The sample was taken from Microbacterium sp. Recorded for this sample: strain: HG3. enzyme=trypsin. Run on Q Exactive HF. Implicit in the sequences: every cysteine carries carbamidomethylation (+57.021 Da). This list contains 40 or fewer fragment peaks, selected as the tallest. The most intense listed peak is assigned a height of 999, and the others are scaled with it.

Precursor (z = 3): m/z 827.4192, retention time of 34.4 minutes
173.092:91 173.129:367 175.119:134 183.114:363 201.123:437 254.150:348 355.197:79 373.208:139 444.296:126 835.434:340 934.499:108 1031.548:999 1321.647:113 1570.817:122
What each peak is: 173.092 (TA internal); 173.129 (a2); 175.119 (y1); 183.114 (b2-H2O); 201.123 (b2); 254.150 (b3-H2O); 355.197 (b4-H2O); 373.208 (b4); 444.296 (y4); 835.434 (y7); 934.499 (y8); 1031.548 (y9); 1321.647 (b13); 1570.817 (y14)
Sequence: VTATPSEHSPEGKQPVEFDAVVR [high]
Modified residues: none | Molecular formula: C108H170N30O37 | Precursor error: +0.6 ppm | Intensity explained: 100% | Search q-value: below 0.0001 | Precursor neutral mass: 2479.236 Da